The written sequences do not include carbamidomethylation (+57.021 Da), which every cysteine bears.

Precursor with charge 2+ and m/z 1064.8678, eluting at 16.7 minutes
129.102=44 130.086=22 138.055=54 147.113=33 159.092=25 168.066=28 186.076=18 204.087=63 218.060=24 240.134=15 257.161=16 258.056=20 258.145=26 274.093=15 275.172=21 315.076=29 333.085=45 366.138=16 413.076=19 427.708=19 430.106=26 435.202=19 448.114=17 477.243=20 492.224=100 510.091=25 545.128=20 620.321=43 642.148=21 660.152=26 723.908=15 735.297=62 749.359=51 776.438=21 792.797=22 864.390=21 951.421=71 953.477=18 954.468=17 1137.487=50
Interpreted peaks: 492.22 y4; 951.42 y8; 735.30 y12²⁺; 749.36 y6; 1137.49 y9; 333.09 DCG internal; 129.10 y1-H2O; 620.32 y5; 147.11 y1; 315.08 b3; 258.15 y2-NH3; 430.11 b4; 660.15 b6; 159.09 immonium W; 218.06 CG internal; 130.09 y1-NH3; 792.80 y13²⁺; 864.39 y7; 642.15 b6-H2O; 275.17 y2; 545.13 b5; 258.06 b2; 413.08 b4-NH3; 435.20 y3; 448.11 DDCG internal; 257.16 y2-H2O
First choice: CN[Ammonia-loss]GDDDCGDWSDEKGCQK (75%)

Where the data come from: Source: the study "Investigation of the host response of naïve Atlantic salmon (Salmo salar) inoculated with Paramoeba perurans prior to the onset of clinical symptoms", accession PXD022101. Sample from Salmo salar. Sample details: material: blood serum. Protein digestion was performed with trypsin. MS instrument: Q Exactive | fragmentation: HCD.